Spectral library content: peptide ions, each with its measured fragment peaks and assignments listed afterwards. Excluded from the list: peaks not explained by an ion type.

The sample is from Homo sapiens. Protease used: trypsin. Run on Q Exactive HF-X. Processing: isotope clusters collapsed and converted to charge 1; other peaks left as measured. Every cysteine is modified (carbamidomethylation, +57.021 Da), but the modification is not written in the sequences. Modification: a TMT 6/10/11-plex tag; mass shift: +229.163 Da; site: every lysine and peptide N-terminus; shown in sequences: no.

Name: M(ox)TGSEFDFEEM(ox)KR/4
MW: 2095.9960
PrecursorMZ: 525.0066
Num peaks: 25
102.055 17 immonium E
120.081 100 immonium F
175.119 21 y1
230.170 64 tag ion
377.206 16 b1
414.254 6 b2-CH4SO
478.253 10 b2
535.275 20 b3
558.310 8 b4-CH4SO
604.297 8 b4-H2O
615.415 9 y3-CH4SO
622.307 14 b4
687.352 16 b5-CH4SO
744.457 14 y4-CH4SO
751.350 14 b5
808.454 6 y4
873.499 20 y5-CH4SO
937.498 13 y5
1020.568 78 y6-CH4SO
1084.565 29 y6
1135.595 76 y7-CH4SO
1199.592 26 y7
1282.662 50 y8-CH4SO
1346.661 12 y8
1411.703 10 y9-CH4SO
P(correct): 0.99

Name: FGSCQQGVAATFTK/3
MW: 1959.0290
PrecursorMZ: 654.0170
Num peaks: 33
101.071 14 immonium Q
120.081 18 immonium F
133.043 8 immonium C(cam)
157.097 4 int(GV)
158.092 3 int(QG-CO)
173.092 3 int(AT)
186.087 5 int(QG)
230.170 45 tag ion
289.096 3 int(CQ)
376.275 49 y1
377.239 5 b1
434.260 8 b2
477.323 56 y2
503.282 5 b3-H2O
521.291 24 b3
624.392 35 y3
663.312 15 b4-H2O
681.322 34 b4
707.427 6 y4-H2O
725.439 27 y4
778.466 7 y5-H2O
781.387 8 a5
791.370 4 b5-H2O
796.476 20 y5
809.381 32 b5
849.501 8 y6-H2O
867.514 22 y6
909.442 4 a6
937.439 27 b6
977.434 15 b7-NH3
994.461 100 b7
1065.534 6 a8
1093.530 6 b8
P(correct): 0.99

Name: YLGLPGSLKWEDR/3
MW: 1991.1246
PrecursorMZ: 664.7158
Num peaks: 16
102.055 16 immonium E
136.076 55 immonium Y
159.092 9 immonium W
175.119 55 y1
230.170 100 tag ion
290.146 14 y2
365.238 8 a1
393.233 20 b1
506.317 9 b2
563.339 23 b3
676.424 20 b4
791.449 11 y12-H2O^2
962.524 8 y5
1316.714 42 y9
1486.820 11 y11
1818.010 12 b12
P(correct): 0.99